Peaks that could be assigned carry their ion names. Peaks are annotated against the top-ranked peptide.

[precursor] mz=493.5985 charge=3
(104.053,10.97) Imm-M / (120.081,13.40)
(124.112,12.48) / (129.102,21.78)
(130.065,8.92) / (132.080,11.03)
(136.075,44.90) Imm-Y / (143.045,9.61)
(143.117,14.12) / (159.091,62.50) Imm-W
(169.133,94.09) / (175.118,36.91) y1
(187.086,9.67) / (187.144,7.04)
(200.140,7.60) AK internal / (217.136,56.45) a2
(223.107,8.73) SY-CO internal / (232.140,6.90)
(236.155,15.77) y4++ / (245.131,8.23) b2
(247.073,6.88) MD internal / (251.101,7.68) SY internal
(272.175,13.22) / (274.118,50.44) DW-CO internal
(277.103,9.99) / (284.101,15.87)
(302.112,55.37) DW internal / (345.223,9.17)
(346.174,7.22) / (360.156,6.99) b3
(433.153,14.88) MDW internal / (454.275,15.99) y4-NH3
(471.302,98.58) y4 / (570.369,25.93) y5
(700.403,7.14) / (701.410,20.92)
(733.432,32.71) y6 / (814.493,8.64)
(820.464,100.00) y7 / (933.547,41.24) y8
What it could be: {"IMDWLSYVPAKR": "99%"}
Modified residues: none | Formula: C69H107N17O17S | Theoretical neutral mass: 1477.7752 Da | Precursor mass error: -1.0 ppm | Matched intensity: 70% | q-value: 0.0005 | From protein: Acetyl-CoA carboxylase (DASC09_011690, A0AAV5QGQ6) | Position in protein: 1796-1807 | Observed mass: 1477.774 Da | Order not fixed by the main ion series: I1-M2, P9-K11

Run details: The sample was sourced from Saccharomycopsis capsularis. The study asks whether the tRNA-Leu(CAG) gene retained in Saccharomycopsis yeasts takes part in translation of CUG codons, which are normally read as serine. This dataset holds proteomics of S. capsularis strain CBS5638 grown vegetatively, with peptide fractions and a whole cell lysate analysed to check whether CUG sites are translated as Ser or Leu. Experimental condition: strain: CBS5638; material: cells; time: 3 days (vegetative growth); medium: YPD agar. The peptides come from proteins digested with trypsin. The mass spectrometer was Q Exactive. Fragment m/z values are singly charged equivalents where a charge could be assigned, and as recorded otherwise.